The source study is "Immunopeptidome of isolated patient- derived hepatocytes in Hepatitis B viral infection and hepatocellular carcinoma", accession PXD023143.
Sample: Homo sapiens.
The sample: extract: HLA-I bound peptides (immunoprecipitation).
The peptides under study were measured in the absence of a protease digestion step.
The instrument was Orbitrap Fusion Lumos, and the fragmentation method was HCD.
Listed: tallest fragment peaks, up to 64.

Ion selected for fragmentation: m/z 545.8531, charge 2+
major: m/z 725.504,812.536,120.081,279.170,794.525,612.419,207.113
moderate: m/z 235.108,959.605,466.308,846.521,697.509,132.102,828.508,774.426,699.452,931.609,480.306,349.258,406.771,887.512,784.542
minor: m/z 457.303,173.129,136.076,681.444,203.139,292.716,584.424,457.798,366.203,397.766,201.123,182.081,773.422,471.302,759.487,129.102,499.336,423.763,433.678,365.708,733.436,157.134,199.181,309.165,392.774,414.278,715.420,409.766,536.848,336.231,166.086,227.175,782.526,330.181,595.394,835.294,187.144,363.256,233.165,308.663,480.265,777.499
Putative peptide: KRTLIISFL
Estimated confidence: 0.99
Other possibilities: none
Modifications: none
Molecular formula: C52H91N13O12
Theoretical neutral mass: 1089.6910 Da
Intensity explained: 66%
Bond coverage: 5 of 8
Source protein: Aldehyde oxidase (AOX1, Q06278)
Position in protein: 515-523
Protein's organism: Homo sapiens
Order not fixed by the main ion series: K1-L4
Ion assignments: 120.081 = immonium F, 132.102 = y1, 173.129 = IS-CO internal, 199.181 = LI-CO internal, 201.123 = IS internal, 207.113 = SF-CO internal, 227.175 = LI internal, 235.108 = SF internal, 279.170 = y2, 363.256 = b6^2, 366.203 = y3, 397.766 = b7-H2O^2, 406.771 = b7^2, 471.302 = b8-H2O^2, 480.306 = b8^2, 499.336 = b4, 536.848 = precursor-H2O^2, 584.424 = a5, 595.394 = b5-NH3, 612.419 = b5, 697.509 = a6, 725.504 = b6, 784.542 = a7, 794.525 = b7-H2O, 812.536 = b7, 931.609 = a8, 959.605 = b8